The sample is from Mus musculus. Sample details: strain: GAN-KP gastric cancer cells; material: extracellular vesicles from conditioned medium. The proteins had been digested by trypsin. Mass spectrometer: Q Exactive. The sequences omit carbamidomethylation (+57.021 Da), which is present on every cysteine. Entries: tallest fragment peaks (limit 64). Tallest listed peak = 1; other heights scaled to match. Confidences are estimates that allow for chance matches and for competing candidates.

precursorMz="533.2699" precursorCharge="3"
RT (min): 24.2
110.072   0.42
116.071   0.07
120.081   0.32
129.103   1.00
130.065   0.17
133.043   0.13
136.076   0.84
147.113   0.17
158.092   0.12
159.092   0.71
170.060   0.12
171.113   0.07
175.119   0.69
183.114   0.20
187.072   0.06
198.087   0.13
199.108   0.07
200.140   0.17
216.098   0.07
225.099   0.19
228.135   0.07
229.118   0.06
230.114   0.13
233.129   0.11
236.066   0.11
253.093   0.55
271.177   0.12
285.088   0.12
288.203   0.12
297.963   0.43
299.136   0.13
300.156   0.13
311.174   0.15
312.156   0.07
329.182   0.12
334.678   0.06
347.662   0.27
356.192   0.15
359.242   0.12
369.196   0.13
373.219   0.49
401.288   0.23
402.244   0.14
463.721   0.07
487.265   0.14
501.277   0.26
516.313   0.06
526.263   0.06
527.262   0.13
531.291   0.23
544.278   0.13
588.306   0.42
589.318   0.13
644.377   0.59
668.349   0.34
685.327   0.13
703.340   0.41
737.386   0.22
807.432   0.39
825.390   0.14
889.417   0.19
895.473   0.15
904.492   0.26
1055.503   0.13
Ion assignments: 136.076 (immonium Y); 175.119 (y1); 644.377 (y6); 253.093 (b2); 110.072 (immonium H); 703.340 (b13-H2O++); 807.432 (y7); 347.662 (b6++); 501.277 (y9++); 904.492 (y8); 401.288 (y3); 225.099 (a2); 527.262 (parent-H2O+++); 299.136 (b5++); 300.156 (int. ADI); 271.177 (y2-NH3); 288.203 (y2); 158.092 (y1-NH3); 187.072 (int. AD); 516.313 (y4); 229.118 (int. DI)
Peptide matches:
* DHSKEPPYGADILR | near certain, 99%
Theoretical neutral mass: 1596.7896 Da
Mass error: -1.1 ppm
Intensity explained: 42%
Backbone bonds with an ion: 9 of 13
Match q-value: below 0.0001
Organism: Mus musculus